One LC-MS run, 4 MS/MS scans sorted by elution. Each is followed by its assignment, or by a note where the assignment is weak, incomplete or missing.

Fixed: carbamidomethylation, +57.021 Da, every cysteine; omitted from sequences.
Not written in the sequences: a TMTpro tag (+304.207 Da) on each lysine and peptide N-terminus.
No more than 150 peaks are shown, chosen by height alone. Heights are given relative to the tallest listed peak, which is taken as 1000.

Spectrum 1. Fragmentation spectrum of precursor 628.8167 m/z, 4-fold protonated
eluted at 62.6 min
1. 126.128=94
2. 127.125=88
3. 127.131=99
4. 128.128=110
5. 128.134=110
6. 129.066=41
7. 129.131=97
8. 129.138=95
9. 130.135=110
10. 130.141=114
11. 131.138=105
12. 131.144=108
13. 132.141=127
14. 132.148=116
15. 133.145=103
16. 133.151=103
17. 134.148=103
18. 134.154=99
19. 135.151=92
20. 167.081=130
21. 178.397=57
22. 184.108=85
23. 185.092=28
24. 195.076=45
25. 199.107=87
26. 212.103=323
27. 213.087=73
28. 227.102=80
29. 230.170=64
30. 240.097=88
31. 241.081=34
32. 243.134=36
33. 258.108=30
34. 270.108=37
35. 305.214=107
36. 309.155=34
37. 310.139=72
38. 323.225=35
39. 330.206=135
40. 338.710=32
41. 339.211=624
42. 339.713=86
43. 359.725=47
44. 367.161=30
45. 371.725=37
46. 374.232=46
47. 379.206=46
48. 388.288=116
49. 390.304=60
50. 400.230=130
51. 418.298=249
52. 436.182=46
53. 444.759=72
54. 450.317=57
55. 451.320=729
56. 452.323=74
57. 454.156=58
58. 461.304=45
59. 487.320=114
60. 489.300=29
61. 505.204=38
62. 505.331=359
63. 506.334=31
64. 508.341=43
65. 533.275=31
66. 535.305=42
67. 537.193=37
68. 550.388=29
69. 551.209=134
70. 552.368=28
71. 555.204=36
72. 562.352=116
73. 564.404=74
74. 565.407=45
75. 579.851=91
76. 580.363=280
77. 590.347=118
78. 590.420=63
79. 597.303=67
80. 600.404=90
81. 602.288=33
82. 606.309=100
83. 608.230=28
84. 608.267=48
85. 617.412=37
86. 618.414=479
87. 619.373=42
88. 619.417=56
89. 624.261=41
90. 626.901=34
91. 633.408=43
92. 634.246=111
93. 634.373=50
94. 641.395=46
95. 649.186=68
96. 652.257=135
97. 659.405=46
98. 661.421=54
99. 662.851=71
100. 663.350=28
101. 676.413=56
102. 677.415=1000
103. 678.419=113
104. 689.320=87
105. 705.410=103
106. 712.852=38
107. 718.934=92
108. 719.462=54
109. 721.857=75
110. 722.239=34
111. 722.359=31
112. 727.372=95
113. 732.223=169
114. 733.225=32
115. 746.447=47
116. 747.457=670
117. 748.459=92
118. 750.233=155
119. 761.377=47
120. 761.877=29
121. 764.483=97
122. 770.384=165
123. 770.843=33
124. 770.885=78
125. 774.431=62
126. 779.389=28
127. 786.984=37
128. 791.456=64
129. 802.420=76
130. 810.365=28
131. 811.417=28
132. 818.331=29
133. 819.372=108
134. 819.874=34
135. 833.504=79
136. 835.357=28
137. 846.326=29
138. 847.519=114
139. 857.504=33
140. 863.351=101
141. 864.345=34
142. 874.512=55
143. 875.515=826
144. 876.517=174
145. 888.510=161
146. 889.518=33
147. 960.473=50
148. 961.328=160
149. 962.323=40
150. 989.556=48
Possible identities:
  ISLEQPPN[Deamidated]GS[Phospho]DTPNPEK (90%)
PTMs: deamidation on N8 and phosphorylation on S10 | Molecular formula: C93[13C]14H173N22[15N]4O40P | Bonds covered: 12 of 16 | Neutral mass: 2511.238 Da | Stretches of unproven order: P7-D11
Fragment annotation: y(1) = 451.320; y(2) = 580.363; y(3) = 677.415; y(3) 2+ = 339.211; y(4) = 791.456; y(5) = 888.510; y(5) 2+ = 444.759; y(6) = 989.556; y(11) 2+ = 770.843; y(12) 2+ = 819.372; b(1) = 418.298; b(2) = 505.331; b(3) = 618.414; b(4) = 747.457; b(5) = 875.515; y(2)-H2O = 562.352; y(3)-H2O = 659.405; y(3)-H2O 2+ = 330.206; y(4)-NH3 = 774.431; y(11)-H3PO4 2+ = 721.857; y(12)-H3PO4 2+ = 770.384; y(12)-H2O 2+ = 810.365; b(2)-H2O = 487.320; b(3)-H2O = 600.404; b(5)-H2O = 857.504; a(1) = 390.304; a(3) = 590.420; a(4) = 719.462; a(5) = 847.519; internal PN-CO = 184.108; internal PN[Deamidated]-CO = 185.092; internal TP = 199.107; internal PN = 212.103; internal PN[Deamidated] = 213.087; internal PE = 227.102; internal EQ-H2O = 240.097; internal LE = 243.134; internal EQ = 258.108; internal PN[Deamidated]G = 270.108; internal PNP = 309.155; internal PPN[Deamidated] = 310.139; internal PPN[Deamidated]G = 367.161; internal PPN[Deamidated]GS[Phospho]D = 649.186; cleaved tag = 305.214; reporter = 126.128; reporter = 127.125; reporter = 127.131; reporter = 128.128; reporter = 128.134; reporter = 129.131; reporter = 129.138; reporter = 130.135; reporter = 130.141; reporter = 131.138; reporter = 131.144; reporter = 132.141; reporter = 132.148; reporter = 133.145; reporter = 133.151; reporter = 134.148; reporter = 134.154; reporter = 135.151; y(3) 2+ 13C = 339.713; y(1) 13C = 452.323; b(2) 13C = 506.334; b(3) 13C = 619.417; y(3) 13C = 678.419; y(11)-H3PO4 2+ 13C = 722.359; b(4) 13C = 748.459; y(12)-H3PO4 2+ 13C = 770.885; y(12) 2+ 13C = 819.874; b(5) 13C = 876.517; y(5) 13C = 889.518

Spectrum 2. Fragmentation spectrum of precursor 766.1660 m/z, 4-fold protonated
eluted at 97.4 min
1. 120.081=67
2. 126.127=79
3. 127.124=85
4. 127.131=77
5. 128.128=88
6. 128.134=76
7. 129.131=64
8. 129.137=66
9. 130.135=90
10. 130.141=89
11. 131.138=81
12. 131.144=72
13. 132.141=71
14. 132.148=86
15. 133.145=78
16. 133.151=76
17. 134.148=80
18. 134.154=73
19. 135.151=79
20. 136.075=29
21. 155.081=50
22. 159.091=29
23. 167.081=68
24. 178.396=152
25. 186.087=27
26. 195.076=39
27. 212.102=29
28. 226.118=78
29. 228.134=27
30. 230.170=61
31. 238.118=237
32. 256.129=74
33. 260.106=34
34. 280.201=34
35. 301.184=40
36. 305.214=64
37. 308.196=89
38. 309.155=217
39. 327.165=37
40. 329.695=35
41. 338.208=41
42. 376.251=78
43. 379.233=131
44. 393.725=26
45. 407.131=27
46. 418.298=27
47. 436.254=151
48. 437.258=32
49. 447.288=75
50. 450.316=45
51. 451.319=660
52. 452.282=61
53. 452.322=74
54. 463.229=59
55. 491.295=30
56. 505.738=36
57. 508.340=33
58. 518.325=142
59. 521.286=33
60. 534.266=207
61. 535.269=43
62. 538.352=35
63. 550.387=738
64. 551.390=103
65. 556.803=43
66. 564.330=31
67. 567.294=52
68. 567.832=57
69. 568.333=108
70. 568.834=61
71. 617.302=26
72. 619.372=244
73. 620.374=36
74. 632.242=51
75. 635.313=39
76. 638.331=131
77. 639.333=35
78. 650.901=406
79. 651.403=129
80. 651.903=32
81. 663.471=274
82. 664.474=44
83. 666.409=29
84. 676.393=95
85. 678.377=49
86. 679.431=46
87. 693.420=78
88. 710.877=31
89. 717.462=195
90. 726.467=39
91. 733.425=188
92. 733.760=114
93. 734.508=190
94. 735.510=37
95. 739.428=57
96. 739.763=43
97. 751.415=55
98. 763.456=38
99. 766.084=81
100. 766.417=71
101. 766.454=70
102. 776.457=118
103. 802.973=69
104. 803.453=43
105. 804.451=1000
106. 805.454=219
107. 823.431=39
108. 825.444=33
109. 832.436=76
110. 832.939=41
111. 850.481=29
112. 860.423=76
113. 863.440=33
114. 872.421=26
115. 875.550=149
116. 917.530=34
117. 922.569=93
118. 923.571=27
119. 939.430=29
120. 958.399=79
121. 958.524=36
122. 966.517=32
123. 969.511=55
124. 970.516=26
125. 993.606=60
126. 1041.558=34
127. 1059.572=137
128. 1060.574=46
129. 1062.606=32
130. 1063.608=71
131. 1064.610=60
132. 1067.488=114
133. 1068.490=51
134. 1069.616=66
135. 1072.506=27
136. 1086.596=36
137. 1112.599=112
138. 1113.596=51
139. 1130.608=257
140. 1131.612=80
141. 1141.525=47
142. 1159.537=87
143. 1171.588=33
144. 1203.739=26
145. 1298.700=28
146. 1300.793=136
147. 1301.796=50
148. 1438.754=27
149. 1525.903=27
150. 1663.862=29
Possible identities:
  AAATGQPGTAPAGT[Phospho]PGAPPLAGMAIVK (99%)
PTMs: phosphorylation on T14 | Molecular formula: C120[13C]14H224N31[15N]4O41PS | Bonds covered: 19 of 26 | Neutral mass: 3060.635 Da | Stretches of unproven order: P7-G8, P11-A12, G13-T14, P15-A17, P19-L20, G22-M23
Fragment annotation: y(1) = 451.319; y(2) = 550.387; y(3) = 663.471; y(4) = 734.508; y(6) = 922.569; y(7) = 993.606; y(9) = 1203.739; y(10) = 1300.793; y(10) 2+ = 650.901; y(13) = 1525.903; y(13) 2+ = 763.456; y(17) 2+ = 966.517; b(1) = 376.251; b(2) = 447.288; b(3) = 518.325; b(4) = 619.372; b(5) = 676.393; b(6) = 804.451; b(8) = 958.524; b(9) = 1059.572; b(10) = 1130.608; b(12) = 1298.700; y(17)-H3PO4 2+ = 917.530; b(9)-H2O = 1041.558; b(10)-H2O = 1112.599; b(14)-H3PO4 = 1438.754; b(17)-H3PO4 = 1663.862; a(6) = 776.457; internal PG = 155.081; internal GQ = 186.087; internal QP = 226.118; internal PGT-H2O = 238.118; internal PGT = 256.129; internal AGM = 260.106; internal PPL = 308.196; internal PGTA = 327.165; internal APPL = 379.233; internal PAGT[Phospho] = 407.131; internal PPLAG = 436.254; internal PPLAGM = 567.294; cleaved tag = 305.214; reporter = 126.127; reporter = 127.124; reporter = 127.131; reporter = 128.128; reporter = 128.134; reporter = 129.131; reporter = 129.137; reporter = 130.135; reporter = 130.141; reporter = 131.138; reporter = 131.144; reporter = 132.141; reporter = 132.148; reporter = 133.145; reporter = 133.151; reporter = 134.148; reporter = 134.154; reporter = 135.151; internal PPLAG 13C = 437.258; y(1) 13C = 452.322; y(2) 13C = 551.390; b(4) 13C = 620.374; y(10) 2+ 13C = 651.403; y(10) 2+ 13C2 = 651.903; y(3) 13C = 664.474; y(4) 13C = 735.510; b(6) 13C = 805.454; y(6) 13C = 923.571; b(9) 13C = 1060.574; b(10)-H2O 13C = 1113.596; b(10) 13C = 1131.612; y(10) 13C = 1301.796

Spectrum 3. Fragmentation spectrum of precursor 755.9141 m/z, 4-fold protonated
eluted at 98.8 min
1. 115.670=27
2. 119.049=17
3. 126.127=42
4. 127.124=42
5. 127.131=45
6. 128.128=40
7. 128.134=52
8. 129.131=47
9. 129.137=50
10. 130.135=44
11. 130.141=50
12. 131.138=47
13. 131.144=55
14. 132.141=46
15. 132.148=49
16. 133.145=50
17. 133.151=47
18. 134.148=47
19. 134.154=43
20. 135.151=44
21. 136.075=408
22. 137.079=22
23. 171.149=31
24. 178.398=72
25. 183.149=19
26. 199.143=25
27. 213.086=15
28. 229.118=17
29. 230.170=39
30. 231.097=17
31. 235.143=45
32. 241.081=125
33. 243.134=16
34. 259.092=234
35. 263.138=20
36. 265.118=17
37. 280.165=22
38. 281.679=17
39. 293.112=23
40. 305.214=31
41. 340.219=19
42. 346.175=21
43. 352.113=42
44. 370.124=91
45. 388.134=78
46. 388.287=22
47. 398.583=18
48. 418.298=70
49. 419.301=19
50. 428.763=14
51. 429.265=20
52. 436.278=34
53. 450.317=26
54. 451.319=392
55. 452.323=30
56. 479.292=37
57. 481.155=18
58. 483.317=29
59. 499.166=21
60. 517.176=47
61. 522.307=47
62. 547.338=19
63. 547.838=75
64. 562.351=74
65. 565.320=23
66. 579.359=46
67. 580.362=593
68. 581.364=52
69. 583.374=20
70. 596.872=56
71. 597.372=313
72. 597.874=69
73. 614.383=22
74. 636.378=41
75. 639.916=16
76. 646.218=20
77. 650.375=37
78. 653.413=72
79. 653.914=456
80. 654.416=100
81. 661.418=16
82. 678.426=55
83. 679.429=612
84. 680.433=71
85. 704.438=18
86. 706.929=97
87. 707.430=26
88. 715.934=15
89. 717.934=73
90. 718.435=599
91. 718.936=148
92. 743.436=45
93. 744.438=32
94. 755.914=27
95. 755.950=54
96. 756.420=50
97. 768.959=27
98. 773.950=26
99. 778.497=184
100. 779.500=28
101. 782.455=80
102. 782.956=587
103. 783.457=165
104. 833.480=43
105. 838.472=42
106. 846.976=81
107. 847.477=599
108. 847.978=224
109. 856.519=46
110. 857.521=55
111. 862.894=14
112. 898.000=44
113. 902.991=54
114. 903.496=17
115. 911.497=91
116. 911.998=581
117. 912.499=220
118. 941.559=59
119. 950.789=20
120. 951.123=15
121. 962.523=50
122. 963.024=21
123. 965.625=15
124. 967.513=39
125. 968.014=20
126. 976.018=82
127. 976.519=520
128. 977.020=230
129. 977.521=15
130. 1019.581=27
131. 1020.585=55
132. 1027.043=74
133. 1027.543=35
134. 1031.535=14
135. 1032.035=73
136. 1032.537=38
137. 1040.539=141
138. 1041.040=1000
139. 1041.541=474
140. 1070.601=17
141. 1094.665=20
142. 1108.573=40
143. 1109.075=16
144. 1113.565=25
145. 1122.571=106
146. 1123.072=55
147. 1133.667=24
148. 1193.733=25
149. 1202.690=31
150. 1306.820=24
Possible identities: not identified
Neutral mass: 3019.627 Da

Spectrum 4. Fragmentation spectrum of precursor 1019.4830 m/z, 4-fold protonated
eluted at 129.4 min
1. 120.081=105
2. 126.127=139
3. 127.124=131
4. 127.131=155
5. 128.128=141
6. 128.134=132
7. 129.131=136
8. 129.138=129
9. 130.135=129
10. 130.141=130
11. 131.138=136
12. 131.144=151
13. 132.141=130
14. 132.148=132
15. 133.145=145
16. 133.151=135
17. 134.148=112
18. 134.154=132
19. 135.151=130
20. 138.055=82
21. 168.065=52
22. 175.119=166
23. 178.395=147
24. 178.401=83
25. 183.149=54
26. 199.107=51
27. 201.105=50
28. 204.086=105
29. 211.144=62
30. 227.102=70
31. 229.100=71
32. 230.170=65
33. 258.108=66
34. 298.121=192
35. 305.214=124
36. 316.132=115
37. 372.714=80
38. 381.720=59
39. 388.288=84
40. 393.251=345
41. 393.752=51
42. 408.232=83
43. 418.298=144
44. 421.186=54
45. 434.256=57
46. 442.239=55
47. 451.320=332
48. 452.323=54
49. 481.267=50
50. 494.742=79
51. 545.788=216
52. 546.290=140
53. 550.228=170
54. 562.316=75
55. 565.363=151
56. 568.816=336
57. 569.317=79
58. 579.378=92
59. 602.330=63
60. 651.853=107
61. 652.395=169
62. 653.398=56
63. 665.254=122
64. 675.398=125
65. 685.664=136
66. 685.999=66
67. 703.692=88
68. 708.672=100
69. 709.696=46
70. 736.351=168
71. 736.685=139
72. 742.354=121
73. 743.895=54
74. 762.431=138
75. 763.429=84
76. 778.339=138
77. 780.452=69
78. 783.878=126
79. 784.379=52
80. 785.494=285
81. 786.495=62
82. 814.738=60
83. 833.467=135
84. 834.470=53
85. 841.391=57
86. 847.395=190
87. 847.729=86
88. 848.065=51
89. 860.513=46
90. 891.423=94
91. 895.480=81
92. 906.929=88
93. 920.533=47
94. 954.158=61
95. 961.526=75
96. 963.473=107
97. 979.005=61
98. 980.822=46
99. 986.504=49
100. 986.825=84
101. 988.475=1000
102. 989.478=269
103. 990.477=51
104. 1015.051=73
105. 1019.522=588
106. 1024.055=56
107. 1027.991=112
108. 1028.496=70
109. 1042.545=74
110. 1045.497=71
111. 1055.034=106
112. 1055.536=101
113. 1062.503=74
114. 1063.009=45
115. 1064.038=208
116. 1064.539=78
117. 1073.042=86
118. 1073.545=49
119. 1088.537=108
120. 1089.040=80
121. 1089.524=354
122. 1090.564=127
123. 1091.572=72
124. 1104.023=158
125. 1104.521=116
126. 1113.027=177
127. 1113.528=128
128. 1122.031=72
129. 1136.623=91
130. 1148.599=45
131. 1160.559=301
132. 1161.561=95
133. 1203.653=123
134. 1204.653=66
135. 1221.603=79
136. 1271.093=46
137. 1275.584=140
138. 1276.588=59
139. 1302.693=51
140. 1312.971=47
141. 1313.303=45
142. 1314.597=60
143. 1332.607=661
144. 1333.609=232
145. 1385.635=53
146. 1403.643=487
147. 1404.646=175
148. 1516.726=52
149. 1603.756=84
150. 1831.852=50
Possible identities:
  QRLT[Phospho]PRPS[Phospho]PSPMIESTPMSIAGDATPLLDEMDR via the M+1 peak (95%)
PTMs: phosphorylation on T4 and phosphorylation on S8 | Molecular formula: C160[13C]7H280N44[15N]2O61P2S3 | Bonds covered: 20 of 32 | Neutral mass: 4073.903 Da (M+1 peak) | Stretches of unproven order: Q1-T4, P5-R6, P7-M12, S15-T16, P17-M18, M31-D32
Fragment annotation: y(1) = 175.119; y(3) = 421.186; y(4) = 550.228; y(5) = 665.254; y(6) = 778.339; y(7) = 891.423; y(8) = 988.475; y(8) 2+ = 494.742; y(9) = 1089.524; y(10) = 1160.559; y(11) = 1275.584; y(12) = 1332.607; y(13) = 1403.643; y(14) = 1516.726; y(15) = 1603.756; y(17) = 1831.852; b(4) 2+ = 442.239; b(6) = 1136.623; b(6) 2+ = 568.816; b(12) 2+ = 906.929; b(13) 2+ = 963.473; b(14) 2+ = 1027.991; b(14) 3+ = 685.664; b(16) 2+ = 1122.031; y(12)-H2O = 1314.597; y(13)-H2O = 1385.635; b(4)-H3PO4 = 785.494; b(4)-H3PO4 2+ = 393.251; b(8)-H3PO4 = 1302.693; b(8)-H3PO4 2+ = 651.853; b(10)-H3PO4 2+ = 743.895; b(10)-H2O 2+ = 783.878; b(14)-H3PO4 2+ = 979.005; b(15)-H2O 2+ = 1062.503; b(16)-H3PO4 2+ = 1073.042; b(16)-H2O 2+ = 1113.027; internal PL-CO = 183.149; internal TP = 199.107; internal PM-CO = 201.105; internal PL = 211.144; internal PM = 229.100; internal SPM-H2O = 298.121; internal SPM = 316.132; cleaved tag = 305.214; reporter = 126.127; reporter = 127.124; reporter = 127.131; reporter = 128.128; reporter = 128.134; reporter = 129.131; reporter = 129.138; reporter = 130.135; reporter = 130.141; reporter = 131.138; reporter = 131.144; reporter = 132.141; reporter = 132.148; reporter = 133.145; reporter = 133.151; reporter = 134.148; reporter = 134.154; reporter = 135.151; b(4)-H3PO4 2+ 13C = 393.752; b(6) 2+ 13C = 569.317; b(14) 3+ 13C = 685.999; b(10)-H2O 2+ 13C = 784.379; b(4)-H3PO4 13C = 786.495; y(8) 13C = 989.478; y(8) 13C2 = 990.477; b(14) 2+ 13C = 1028.496; b(15)-H2O 2+ 13C = 1063.009; b(16)-H3PO4 2+ 13C = 1073.545; b(16)-H2O 2+ 13C = 1113.528; y(10) 13C = 1161.561; y(11) 13C = 1276.588; y(12) 13C = 1333.609; y(13) 13C = 1404.646

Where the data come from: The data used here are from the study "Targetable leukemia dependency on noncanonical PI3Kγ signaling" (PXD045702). The sample derives from Homo sapiens. Conditions of this sample: extract: phosphopeptide enrichment (Fe-NTA). Digestion of the proteins employed trypsin. Mass spectrometer: Orbitrap Fusion Lumos. Fragmentation method: HCD.